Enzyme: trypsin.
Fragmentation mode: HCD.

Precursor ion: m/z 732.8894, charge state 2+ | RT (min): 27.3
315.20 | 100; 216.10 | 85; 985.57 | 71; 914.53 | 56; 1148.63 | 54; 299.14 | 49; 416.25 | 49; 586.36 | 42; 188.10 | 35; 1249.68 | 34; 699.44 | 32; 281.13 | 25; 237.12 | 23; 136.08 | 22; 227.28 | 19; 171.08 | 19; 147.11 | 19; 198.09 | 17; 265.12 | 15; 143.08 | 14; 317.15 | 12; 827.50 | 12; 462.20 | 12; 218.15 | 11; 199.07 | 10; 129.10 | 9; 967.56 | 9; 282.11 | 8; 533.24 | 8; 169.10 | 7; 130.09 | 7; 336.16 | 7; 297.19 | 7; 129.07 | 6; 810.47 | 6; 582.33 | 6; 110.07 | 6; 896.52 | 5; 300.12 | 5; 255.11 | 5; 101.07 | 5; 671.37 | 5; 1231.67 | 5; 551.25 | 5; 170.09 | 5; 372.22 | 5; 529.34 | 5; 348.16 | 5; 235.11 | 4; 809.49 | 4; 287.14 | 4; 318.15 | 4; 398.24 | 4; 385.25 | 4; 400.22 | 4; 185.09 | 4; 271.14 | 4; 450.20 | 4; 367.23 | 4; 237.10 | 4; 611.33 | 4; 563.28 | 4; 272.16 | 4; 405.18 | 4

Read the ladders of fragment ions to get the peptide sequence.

The precursor m/z of 732.8894 at charge 2+ translates to a neutral mass of 1463.764 Da.

y series, reading in from the C-terminus, initial value water plus a proton (19.018):
y1 147.11: +128.09 = K
y2 218.15: +71.04 = A
y3 315.20: +97.05 = P
y4 416.25: +101.05 = T
y5 529.34: +113.09 = L/I
y6 586.36: +57.02 = G
y7 699.44: +113.08 = L/I
y8 827.50: +128.06 = Q
y9 914.53: +87.03 = S
y10 985.57: +71.04 = A
y11 1148.63: +163.06 = Y
y12 1249.68: +101.05 = T
Whole peptide (MH+) minus the last y ion: 215.09 = maybe N + T, or Q + S; order not shown

b fragments, read from the N-terminus, starting with one proton (1.007):
b2 216.10: +215.09 = maybe N + T, or Q + S; order not shown
b3 317.15: +101.05 = T
b5 551.25: +234.10 = maybe A + Y, or F + S, or H + P; order not shown

What the steps support is [215.09]TYASQLGLTPAK; they leave the rest open. Leu and Ile weigh the same, so both are written L.

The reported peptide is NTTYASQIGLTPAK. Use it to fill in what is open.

- NT: calculated 215.091, observed 215.09
Peptide mass: 1463.762 Da (calculated).

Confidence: 0.99
Identified fragments:
315.20	y3
216.10	b2
985.57	y10
914.53	y9
1148.63	y11
299.14	b3-H2O
416.25	y4
586.36	y6
188.10	a2
1249.68	y12
699.44	y7
237.12	internal TY-CO
136.08	imm(Y)
147.11	y1
198.09	b2-H2O
265.12	internal TY
317.15	b3
827.50	y8
462.20	b4-H2O
218.15	y2
199.07	b2-NH3
129.10	y1-H2O
967.56	y10-H2O
533.24	b5-H2O
169.10	internal PA
130.09	y1-NH3
336.16	internal TYA
297.19	y3-H2O
810.47	y8-NH3
896.52	y9-H2O
300.12	b3-NH3
101.07	imm(Q)
1231.67	y12-H2O
551.25	b5
529.34	y5
235.11	internal YA
809.49	y8-H2O
287.14	internal ASQ
318.15	internal TYA-H2O
398.24	y4-H2O
385.25	internal IGLT
400.22	internal ASQI
450.20	internal YASQ
272.16	internal GLT